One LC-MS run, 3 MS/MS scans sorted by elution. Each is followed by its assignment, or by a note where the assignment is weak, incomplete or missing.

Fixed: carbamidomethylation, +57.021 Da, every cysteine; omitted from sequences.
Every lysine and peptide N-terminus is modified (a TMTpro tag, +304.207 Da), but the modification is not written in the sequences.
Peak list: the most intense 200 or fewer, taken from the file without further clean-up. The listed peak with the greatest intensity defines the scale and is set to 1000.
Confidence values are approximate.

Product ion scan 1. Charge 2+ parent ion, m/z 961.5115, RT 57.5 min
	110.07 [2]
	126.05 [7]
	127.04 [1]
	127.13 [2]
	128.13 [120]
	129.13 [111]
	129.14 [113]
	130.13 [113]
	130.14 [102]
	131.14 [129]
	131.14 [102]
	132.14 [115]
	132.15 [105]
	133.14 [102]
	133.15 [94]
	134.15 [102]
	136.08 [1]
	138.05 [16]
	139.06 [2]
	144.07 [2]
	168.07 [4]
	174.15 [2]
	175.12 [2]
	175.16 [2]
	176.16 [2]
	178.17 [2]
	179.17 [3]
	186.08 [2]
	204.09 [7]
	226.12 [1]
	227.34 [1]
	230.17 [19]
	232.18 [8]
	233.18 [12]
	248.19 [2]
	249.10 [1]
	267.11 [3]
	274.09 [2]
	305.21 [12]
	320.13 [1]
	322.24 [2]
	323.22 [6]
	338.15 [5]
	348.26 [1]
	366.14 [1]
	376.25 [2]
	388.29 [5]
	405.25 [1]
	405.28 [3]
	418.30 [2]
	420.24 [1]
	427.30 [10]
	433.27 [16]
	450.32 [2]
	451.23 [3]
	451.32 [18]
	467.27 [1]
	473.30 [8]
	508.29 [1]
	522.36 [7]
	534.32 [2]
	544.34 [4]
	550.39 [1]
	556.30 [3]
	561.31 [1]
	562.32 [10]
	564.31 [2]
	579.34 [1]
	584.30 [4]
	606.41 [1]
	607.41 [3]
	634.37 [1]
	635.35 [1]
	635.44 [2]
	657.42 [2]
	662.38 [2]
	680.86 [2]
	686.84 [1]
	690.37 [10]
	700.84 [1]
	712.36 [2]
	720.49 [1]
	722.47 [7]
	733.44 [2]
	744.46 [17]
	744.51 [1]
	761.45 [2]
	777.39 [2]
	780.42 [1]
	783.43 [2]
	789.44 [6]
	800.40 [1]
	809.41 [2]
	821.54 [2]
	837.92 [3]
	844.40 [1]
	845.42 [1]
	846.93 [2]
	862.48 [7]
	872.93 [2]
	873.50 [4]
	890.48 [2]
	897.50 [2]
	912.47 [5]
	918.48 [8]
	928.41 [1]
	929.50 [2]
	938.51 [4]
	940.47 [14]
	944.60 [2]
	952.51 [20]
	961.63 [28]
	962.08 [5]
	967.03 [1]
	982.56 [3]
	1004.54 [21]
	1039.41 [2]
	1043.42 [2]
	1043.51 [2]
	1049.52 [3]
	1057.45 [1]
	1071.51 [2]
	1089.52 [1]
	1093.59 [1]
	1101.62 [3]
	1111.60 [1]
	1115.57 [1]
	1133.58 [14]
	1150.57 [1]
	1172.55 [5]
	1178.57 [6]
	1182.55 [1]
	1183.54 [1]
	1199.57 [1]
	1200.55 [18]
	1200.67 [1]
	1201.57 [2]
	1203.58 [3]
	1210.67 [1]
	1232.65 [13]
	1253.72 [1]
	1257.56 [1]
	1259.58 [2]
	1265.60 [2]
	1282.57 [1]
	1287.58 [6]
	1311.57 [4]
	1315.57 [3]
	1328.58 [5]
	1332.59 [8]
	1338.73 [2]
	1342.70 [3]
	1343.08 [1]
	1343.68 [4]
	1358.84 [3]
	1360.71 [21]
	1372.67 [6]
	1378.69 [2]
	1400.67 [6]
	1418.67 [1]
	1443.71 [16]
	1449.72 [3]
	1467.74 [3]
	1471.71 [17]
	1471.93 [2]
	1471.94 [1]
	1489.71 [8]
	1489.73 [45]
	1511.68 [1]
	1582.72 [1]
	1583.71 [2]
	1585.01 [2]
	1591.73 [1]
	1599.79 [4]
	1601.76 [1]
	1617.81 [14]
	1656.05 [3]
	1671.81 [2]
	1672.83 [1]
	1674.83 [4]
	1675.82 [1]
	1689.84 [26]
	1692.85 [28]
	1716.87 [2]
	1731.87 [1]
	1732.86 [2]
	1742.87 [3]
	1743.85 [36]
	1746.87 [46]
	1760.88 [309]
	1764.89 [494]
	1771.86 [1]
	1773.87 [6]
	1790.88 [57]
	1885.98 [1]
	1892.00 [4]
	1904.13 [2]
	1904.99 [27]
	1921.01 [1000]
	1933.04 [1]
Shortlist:
  QEQVEMESLAK with a sodium ion in place of a proton (+21.982 Da); the site is not settled, probability 40%
Neutral mass: 1921.008 Da
Annotation: 127.13 is reporter | 128.13 is reporter | 129.13 is reporter | 129.14 is reporter | 130.13 is reporter | 130.14 is reporter | 131.14 is reporter | 131.14 is reporter | 132.14 is reporter | 132.15 is reporter | 133.14 is reporter | 133.15 is reporter | 134.15 is reporter | 305.21 is cleaved tag | 405.28 is a1 | 433.27 is b1 | 451.32 is y1 | 522.36 is y2 | 534.32 is a2 | 562.32 is b2 | 635.44 is y3 | 662.38 is a3 | 680.86 is y9++ | 690.37 is b3 | 722.47 is y4 | 761.45 is a4 | 789.44 is b4 | 873.50 is y5 | 918.48 is b5 | 952.51 is precursor-H2O++ | 1004.54 is y6 | 1049.52 is b6 | 1115.57 is y7-H2O | 1133.58 is y7 | 1172.55 is a7 | 1200.55 is b7 | 1232.65 is y8 | 1259.58 is a8 | 1287.58 is b8 | 1342.70 is y9-H2O | 1343.68 is y9-NH3 | 1360.71 is y9 | 1372.67 is a9 | 1400.67 is b9 | 1443.71 is a10 | 1471.71 is b10

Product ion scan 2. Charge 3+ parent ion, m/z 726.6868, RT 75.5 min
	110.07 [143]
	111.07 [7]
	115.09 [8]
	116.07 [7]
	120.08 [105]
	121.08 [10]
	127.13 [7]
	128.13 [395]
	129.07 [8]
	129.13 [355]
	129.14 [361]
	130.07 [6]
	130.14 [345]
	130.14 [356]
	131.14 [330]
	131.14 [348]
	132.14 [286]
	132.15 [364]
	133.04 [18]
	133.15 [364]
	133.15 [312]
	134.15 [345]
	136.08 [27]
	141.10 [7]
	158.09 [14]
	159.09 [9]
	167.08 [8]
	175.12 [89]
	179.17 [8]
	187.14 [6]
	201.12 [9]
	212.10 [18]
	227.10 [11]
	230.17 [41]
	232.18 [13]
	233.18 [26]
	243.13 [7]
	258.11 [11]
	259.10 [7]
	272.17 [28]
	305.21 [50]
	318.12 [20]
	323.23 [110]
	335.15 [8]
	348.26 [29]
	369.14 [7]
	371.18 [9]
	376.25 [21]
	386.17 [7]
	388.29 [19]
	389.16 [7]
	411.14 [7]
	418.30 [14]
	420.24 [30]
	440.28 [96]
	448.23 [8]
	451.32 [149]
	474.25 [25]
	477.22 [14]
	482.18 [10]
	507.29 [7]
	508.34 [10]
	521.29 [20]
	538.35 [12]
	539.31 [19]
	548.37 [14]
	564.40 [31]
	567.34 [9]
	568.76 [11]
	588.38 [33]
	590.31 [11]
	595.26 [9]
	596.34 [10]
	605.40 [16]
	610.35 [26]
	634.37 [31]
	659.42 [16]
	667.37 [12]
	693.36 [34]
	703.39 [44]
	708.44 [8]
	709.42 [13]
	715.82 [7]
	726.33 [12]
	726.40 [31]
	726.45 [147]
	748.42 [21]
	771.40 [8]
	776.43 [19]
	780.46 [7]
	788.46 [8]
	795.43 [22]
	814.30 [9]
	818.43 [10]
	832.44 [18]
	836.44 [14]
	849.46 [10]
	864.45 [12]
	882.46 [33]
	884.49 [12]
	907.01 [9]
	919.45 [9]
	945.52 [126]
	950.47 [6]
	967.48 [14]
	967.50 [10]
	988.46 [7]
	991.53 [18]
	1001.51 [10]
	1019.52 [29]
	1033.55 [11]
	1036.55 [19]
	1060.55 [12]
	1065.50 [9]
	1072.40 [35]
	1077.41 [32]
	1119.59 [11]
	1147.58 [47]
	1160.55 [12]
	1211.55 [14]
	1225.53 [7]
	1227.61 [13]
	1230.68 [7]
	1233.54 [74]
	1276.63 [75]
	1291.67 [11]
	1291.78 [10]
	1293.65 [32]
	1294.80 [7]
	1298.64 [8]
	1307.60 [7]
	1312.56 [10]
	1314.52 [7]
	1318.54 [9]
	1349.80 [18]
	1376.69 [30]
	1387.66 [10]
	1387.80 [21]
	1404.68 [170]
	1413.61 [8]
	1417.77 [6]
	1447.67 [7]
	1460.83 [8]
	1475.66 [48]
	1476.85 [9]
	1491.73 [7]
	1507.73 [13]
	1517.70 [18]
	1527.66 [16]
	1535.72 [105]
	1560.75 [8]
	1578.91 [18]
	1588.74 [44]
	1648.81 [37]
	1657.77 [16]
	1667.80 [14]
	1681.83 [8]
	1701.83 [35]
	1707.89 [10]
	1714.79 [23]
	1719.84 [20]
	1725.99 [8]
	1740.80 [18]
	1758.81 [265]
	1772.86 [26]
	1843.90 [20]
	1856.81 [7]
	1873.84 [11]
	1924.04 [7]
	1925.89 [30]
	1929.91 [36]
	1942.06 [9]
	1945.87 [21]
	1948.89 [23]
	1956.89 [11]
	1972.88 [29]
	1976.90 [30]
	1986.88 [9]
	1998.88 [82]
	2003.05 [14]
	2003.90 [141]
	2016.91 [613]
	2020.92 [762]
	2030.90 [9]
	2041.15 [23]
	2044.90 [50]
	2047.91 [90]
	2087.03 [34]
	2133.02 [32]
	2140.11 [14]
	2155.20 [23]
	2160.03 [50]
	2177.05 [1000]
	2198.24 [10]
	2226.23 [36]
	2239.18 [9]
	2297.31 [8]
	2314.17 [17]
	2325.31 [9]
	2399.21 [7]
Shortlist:
  DTINTSCDIELLAACR with a sodium ion in place of a proton (+21.982 Da) (unlocalised), probability 90%
Neutral mass: 2177.039 Da
Annotation: 127.13 is reporter | 128.13 is reporter | 129.13 is reporter | 129.14 is reporter | 130.14 is reporter | 130.14 is reporter | 131.14 is reporter | 131.14 is reporter | 132.14 is reporter | 132.15 is reporter | 133.04 is imm. C(cam) | 133.15 is reporter | 133.15 is reporter | 134.15 is reporter | 158.09 is y1-NH3 | 175.12 is y1 | 305.21 is cleaved tag | 318.12 is y2-NH3 | 335.15 is y2 | 389.16 is y3-NH3 | 420.24 is b1 | 477.22 is y4 | 521.29 is b2 | 590.31 is y5 | 634.37 is b3 | 703.39 is y6 | 715.82 is y12++ | 748.42 is b4 | 832.44 is y7 | 849.46 is b5 | 945.52 is y8 | 1065.50 is y9-NH3 | 1225.53 is y10-NH3 | 1233.54 is b8 | 1312.56 is y11-NH3 | 1413.61 is y12-NH3 | 1447.67 is a10 | 1475.66 is b10 | 1527.66 is y13-NH3 | 1560.75 is a11 | 1588.74 is b11 | 1657.77 is y14 | 1701.83 is b12 | 1740.80 is y15-H2O | 1758.81 is y15 | 1772.86 is b13 | 1843.90 is b14

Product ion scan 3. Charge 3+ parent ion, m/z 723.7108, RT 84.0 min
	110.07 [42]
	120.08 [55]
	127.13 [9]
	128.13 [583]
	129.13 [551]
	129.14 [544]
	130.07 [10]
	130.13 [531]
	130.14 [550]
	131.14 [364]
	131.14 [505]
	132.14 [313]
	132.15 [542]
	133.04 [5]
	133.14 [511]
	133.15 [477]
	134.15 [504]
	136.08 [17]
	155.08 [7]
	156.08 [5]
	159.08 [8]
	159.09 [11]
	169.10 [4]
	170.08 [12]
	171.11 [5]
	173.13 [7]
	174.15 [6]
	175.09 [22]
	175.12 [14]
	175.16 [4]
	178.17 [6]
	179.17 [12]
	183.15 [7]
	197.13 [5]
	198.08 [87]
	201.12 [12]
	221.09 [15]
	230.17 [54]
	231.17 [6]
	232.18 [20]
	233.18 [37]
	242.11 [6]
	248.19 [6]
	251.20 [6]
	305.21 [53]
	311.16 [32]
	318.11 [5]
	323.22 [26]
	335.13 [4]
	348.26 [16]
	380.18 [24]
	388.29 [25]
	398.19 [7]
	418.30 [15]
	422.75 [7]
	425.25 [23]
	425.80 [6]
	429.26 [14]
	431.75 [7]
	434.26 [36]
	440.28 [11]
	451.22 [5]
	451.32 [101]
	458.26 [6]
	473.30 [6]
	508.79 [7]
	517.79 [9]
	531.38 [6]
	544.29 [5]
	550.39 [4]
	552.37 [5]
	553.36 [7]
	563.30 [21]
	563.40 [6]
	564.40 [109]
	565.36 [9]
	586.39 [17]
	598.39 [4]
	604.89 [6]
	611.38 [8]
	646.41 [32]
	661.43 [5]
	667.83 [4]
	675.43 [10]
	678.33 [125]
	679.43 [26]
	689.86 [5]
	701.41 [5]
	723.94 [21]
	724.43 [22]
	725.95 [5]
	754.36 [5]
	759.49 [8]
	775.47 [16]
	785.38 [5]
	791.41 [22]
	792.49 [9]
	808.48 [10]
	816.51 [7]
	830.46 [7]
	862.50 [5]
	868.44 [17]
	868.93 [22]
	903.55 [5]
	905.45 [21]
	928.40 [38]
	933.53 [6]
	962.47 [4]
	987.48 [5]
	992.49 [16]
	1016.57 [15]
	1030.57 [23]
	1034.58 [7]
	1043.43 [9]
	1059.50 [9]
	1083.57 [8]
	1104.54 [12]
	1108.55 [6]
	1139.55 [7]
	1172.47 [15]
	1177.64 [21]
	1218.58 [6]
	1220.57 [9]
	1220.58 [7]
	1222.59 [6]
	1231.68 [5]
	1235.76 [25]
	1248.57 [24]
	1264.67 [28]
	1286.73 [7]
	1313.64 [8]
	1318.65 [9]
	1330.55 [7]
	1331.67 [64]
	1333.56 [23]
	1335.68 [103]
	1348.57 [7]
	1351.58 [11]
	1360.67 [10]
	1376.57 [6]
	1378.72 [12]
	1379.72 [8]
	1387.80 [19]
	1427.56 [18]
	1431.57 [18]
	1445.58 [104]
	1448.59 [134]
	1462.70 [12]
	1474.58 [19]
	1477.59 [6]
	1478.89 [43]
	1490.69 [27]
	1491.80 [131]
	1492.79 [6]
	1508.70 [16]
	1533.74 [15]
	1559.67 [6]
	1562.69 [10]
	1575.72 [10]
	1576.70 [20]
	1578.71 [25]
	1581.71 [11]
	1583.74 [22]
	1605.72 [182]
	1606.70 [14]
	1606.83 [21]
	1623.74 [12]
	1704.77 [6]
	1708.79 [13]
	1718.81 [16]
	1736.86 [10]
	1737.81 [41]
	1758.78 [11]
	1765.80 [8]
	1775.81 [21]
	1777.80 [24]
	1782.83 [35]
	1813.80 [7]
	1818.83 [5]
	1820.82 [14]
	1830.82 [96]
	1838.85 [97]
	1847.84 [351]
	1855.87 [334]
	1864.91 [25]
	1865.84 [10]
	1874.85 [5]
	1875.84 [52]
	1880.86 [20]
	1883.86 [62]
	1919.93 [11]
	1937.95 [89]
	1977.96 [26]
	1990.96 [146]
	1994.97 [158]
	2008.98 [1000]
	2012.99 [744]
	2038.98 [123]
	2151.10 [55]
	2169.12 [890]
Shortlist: none found
Neutral mass: 2168.111 Da

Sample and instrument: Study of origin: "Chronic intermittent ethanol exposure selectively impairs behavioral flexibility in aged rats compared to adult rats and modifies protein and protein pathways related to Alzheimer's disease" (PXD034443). Sampled organism(s): Rattus norvegicus. Experimental condition: material: hippocampus; time: aged (70 weeks old at start); tmt mix: ethanol gavage and water gavage rats; fraction: 16. Protease for the digest: trypsin. What were the spectra measured on? Q Exactive HF.